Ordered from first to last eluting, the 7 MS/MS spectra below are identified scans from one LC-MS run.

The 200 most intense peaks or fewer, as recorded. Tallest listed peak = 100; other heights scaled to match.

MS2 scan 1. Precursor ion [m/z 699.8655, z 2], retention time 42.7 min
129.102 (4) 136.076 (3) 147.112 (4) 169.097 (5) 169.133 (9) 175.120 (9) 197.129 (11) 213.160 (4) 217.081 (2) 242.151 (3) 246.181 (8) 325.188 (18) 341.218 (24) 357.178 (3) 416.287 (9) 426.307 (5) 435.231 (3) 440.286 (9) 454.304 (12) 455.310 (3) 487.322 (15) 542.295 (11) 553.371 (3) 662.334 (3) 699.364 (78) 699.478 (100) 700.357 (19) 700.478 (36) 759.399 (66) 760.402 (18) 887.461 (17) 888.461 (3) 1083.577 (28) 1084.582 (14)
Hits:
#1 VSEPVQPSEGLTR | 90%
Precursor neutral mass: 1397.716 Da | Stretches of unproven order: V1-E3, P4-V5, P7-T12
Labelled peaks:
* 759.399 = y7
* 1083.577 = y10
* 325.188 = int(PVQ)
* 760.402 = y7 isotope
* 887.461 = y8
* 1084.582 = y10 isotope
* 542.295 = y10^2
* 197.129 = int(PV)
* 175.120 = y1
* 169.133 = int(PV-28)
* 169.097 = b2-18
* 888.461 = y8 isotope
* 435.231 = y8-18^2
* 217.081 = int(SE)

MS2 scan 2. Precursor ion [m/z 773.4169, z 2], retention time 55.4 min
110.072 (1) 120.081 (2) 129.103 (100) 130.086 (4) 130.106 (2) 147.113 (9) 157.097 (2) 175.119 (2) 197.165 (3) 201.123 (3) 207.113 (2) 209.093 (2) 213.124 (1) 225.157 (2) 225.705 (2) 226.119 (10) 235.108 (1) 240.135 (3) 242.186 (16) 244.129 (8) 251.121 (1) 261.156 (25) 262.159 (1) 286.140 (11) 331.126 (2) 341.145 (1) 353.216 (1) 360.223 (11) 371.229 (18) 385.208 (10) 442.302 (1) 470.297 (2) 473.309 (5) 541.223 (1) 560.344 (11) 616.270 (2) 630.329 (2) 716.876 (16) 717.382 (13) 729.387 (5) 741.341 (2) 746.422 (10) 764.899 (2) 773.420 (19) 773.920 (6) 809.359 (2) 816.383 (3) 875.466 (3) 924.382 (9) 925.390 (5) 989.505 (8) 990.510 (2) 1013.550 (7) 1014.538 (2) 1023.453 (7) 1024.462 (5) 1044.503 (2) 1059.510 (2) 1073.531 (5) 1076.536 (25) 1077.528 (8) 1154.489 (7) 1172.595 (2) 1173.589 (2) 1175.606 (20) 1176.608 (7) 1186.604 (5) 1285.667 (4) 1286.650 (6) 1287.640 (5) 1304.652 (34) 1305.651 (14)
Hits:
#1 IKEVSNEWSLVNK | 99%
Precursor neutral mass: 1544.819 Da | Stretches of unproven order: none
Labelled peaks:
* 129.103 = y1-18
* 1304.652 = y11
* 1076.536 = y9
* 261.156 = y2
* 1175.606 = y10
* 773.420 = p^2
* 371.229 = b3
* 716.876 = y12^2
* 242.186 = b2
* 1305.651 = y11 isotope
* 717.382 = y12^2 isotope
* 560.344 = y5
* 360.223 = y3
* 746.422 = y6
* 147.113 = y1
* 244.129 = y2-17
* 989.505 = y8
* 1176.608 = y10 isotope
* 773.920 = p^2 isotope
* 1286.650 = y11-18
* 729.387 = y6-17
* 473.309 = y4
* 1186.604 = b10
* 1073.531 = b9
* 130.086 = y1-17
* 1285.667 = b11
* 875.466 = y7
* 201.123 = int(SL)
* 470.297 = b4
* 130.106 = y1-18 isotope
* 225.157 = b2-17
* 990.510 = y8 isotope
* 331.126 = int(SNE)
* 1059.510 = y9-17
* 764.899 = p-17^2
* 442.302 = a4
* 262.159 = y2 isotope
* 353.216 = b3-18
Further peaks fit a co-eluting peptide: GVSFMVDNC[Carbamidomethyl]STTAR/2 at m/z 772.85, with b2 157.097, y1 175.119, y7 809.359, y8 924.382, y9 1023.453, y10 1154.489

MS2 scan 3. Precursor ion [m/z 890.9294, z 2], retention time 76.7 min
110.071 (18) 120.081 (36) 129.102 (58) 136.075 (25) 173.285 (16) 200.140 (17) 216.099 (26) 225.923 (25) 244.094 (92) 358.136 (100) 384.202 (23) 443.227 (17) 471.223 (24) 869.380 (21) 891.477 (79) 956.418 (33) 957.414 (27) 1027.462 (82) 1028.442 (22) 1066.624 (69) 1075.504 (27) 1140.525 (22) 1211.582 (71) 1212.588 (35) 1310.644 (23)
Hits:
#1 NENIVAIASGANMDFSK | 99%
Precursor neutral mass: 1779.844 Da | Stretches of unproven order: N1-E2, G10-K17
Labelled peaks:
* 358.136 = b3
* 244.094 = b2
* 1027.462 = y10
* 1211.582 = y12
* 129.102 = y1-18
* 120.081 = imm(F)
* 1212.588 = y12 isotope
* 956.418 = y9
* 957.414 = y9 isotope
* 216.099 = a2
* 471.223 = b4
* 1310.644 = y13
* 1140.525 = y11
* 869.380 = y8
* 443.227 = a4

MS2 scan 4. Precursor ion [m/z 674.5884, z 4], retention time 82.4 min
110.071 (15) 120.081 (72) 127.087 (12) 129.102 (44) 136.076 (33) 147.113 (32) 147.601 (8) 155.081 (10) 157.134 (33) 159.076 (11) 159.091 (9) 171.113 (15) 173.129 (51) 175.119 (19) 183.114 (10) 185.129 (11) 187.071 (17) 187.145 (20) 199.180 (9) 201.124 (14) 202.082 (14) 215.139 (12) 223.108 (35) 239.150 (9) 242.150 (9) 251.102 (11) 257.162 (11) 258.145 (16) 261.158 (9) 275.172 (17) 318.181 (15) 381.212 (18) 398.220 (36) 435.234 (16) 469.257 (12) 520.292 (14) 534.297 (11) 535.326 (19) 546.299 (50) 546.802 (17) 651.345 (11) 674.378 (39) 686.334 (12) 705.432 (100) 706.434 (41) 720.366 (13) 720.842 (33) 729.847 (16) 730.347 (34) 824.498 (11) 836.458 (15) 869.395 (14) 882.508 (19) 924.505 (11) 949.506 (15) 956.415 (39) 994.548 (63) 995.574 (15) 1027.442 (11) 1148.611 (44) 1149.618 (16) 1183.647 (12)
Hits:
#1 LFHASGKEDLASDSLSNSMGLFLQK | 90%
Precursor neutral mass: 2694.324 Da | Stretches of unproven order: L1-F2, S5-S12, L15-M19, G20-L21, F22-L23
Labelled peaks:
* 705.432 = y6
* 120.081 = imm(F)
* 129.102 = y1-18
* 706.434 = y6 isotope
* 398.220 = b3
* 720.842 = b14-18^2
* 147.113 = y1
* 535.326 = y4
* 275.172 = y2
* 258.145 = y2-17
* 729.847 = b14^2
* 110.071 = imm(H)
* 318.181 = int(GLF)
* 720.366 = y13^2
* 686.334 = b13^2
* 469.257 = b4
* 257.162 = y2-18
* 261.158 = b2

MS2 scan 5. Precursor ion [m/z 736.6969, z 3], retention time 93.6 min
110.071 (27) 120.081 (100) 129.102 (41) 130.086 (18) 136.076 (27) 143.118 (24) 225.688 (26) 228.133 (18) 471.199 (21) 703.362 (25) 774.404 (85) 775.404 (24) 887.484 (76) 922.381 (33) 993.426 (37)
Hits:
#1 LPMFGC[Carbamidomethyl]TDATQVLAEVQEAK | 90%
Precursor neutral mass: 2207.069 Da | Stretches of unproven order: L1-D8, T10-V12, E15-K20
Labelled peaks:
* 120.081 = imm(F)
* 774.404 = y7
* 887.484 = y8
* 129.102 = y1-18
* 993.426 = b9
* 922.381 = b8
* 703.362 = y6
* 775.404 = y7 isotope
* 228.133 = int(QV)
* 130.086 = y1-17

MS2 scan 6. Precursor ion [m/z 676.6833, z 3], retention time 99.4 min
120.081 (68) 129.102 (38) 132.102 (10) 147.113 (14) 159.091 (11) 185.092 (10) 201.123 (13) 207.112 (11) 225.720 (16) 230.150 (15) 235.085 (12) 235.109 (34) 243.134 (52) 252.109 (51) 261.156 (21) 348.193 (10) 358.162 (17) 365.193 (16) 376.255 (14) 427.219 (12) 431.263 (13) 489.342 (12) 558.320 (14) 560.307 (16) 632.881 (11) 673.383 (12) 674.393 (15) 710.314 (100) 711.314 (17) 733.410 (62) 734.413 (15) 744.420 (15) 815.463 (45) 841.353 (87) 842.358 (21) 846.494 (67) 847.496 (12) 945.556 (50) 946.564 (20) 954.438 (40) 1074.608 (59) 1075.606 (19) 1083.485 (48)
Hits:
#1 NHLSEEMIEVLDEITKK | 99%
Precursor neutral mass: 2027.028 Da | Stretches of unproven order: N1-H2, S4-E6, D12-E13, T15-K16
Labelled peaks:
* 710.314 = b6
* 841.353 = b7
* 846.494 = y7
* 733.410 = y6
* 1074.608 = y9
* 243.134 = int(IE)
* 252.109 = b2
* 945.556 = y8
* 1083.485 = b9
* 954.438 = b8
* 129.102 = y1-18
* 842.358 = b7 isotope
* 946.564 = y8 isotope
* 1075.606 = y9 isotope
* 711.314 = b6 isotope
* 358.162 = int(LDE)
* 365.193 = b3
* 734.413 = y6 isotope
* 230.150 = int(TK)
* 147.113 = y1
* 376.255 = y3
* 201.123 = int(LS)
* 847.496 = y7 isotope
* 489.342 = y4
* 235.085 = b2-17
Further peaks fit a co-eluting peptide: SC[Carbamidomethyl]GSC[Carbamidomethyl]WAFSAVAAIEGINK/3 at m/z 676.65, with y2 261.156, y4 431.263, y5 560.307, y7 744.420, y8 815.463

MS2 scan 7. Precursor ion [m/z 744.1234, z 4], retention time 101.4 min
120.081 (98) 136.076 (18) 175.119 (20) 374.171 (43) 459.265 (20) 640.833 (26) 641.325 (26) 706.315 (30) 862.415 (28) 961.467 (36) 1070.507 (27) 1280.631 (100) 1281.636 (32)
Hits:
#1 FGVKDEWVM[Oxidation]PFEIVPIINHPDFGDR | 90%
Precursor neutral mass: 2972.464 Da | Stretches of unproven order: F1-W7, M9-V14, P15-I16, I17-H19, P20-D24
Labelled peaks:
* 1280.631 = y11
* 120.081 = imm(F)
* 374.171 = int(PFE)
* 961.467 = b8
* 1281.636 = y11 isotope
* 706.315 = y6
* 862.415 = b7
* 1070.507 = y9
* 640.833 = y11^2
* 175.119 = y1

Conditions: This one is from Solanum lycopersicum. Sample conditions: strain: Micro-Tom; material: stamens from 10 mm floral buds. The protease used was trypsin. Spectra from Q Exactive.